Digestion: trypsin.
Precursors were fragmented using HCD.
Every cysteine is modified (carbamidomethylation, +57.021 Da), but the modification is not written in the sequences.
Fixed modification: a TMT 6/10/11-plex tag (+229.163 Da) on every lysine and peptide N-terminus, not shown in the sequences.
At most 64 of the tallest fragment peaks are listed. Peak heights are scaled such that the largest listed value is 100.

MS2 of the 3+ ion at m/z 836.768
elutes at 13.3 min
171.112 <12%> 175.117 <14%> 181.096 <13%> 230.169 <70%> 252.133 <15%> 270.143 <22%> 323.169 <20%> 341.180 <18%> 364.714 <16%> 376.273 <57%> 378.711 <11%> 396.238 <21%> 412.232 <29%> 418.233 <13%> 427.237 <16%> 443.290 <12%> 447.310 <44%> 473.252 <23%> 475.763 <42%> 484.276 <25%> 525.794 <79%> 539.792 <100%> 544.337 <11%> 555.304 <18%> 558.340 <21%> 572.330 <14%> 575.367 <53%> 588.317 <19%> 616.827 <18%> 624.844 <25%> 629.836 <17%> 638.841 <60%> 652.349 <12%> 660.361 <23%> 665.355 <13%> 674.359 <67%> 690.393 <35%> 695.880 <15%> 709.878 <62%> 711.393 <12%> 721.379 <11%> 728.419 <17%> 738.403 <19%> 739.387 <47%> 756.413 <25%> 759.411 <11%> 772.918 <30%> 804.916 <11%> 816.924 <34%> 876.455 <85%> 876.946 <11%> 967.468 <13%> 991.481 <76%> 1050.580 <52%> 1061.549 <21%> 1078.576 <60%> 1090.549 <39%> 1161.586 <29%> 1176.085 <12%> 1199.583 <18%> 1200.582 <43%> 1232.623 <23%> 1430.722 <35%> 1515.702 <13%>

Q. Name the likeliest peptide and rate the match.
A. GREPSPPQPTAAVDGEDQAK (near certain)

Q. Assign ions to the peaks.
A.
376.27  y1
447.31  y2
575.37  y3
690.39  y4
876.46  y6
991.48  y7
1090.55  y8
1161.59  y9
1232.62  y10
1430.72  y12
876.95  y15(2+)
443.29  b2
572.33  b3
756.41  b5
378.71  b5(2+)
427.24  b6(2+)
475.76  b7(2+)
1078.58  b8
539.79  b8(2+)
588.32  b9(2+)
638.84  b10(2+)
674.36  b11(2+)
709.88  b12(2+)
759.41  b13(2+)
816.92  b14(2+)
967.47  b17(2+)
558.34  y3-17
555.30  b3-17
738.40  b5-18
739.39  b5-17
418.23  b6-18(2+)
1061.55  b8-17
629.84  b10-18(2+)
665.36  b11-18(2+)
544.34  a3
728.42  a5
1050.58  a8
171.11  internal AV
252.13  internal PTA-18
270.14  internal PTA
323.17  internal PPQ
341.18  internal PTAA
230.17  tag ion

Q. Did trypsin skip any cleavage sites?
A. 1 (after R2).

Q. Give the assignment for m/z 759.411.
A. The identity of the m/z 759.411 peak is b13(2+): the first 13 residues (GREPSPPQPTAAV), charge 2+.